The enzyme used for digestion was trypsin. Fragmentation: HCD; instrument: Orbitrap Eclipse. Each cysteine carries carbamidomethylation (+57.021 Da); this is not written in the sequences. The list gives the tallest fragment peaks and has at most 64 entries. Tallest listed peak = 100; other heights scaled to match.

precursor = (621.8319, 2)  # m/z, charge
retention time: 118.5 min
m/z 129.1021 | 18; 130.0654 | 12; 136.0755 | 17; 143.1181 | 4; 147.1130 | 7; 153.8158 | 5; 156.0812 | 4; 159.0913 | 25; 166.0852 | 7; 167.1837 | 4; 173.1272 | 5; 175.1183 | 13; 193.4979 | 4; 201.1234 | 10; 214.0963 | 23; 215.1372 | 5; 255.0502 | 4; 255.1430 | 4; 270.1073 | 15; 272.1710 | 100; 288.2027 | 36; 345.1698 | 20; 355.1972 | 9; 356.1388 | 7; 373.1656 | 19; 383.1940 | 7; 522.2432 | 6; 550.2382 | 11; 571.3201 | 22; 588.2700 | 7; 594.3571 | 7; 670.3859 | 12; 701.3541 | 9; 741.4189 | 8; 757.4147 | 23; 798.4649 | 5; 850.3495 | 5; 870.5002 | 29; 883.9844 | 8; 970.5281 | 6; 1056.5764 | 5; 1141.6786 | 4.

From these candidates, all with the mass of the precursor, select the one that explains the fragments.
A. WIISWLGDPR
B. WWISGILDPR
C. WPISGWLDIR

Option B: WWISGILDPR.

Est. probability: 0.99
Peak annotations:
ion	m/z
immonium W	159.09
internal IS-CO	173.13
y1	175.12
internal IS	201.12
y2-NH3	255.14
y2	272.17
a2	345.17
b2	373.17
y6	670.39
y7	757.41
y8	870.50
y9	1056.58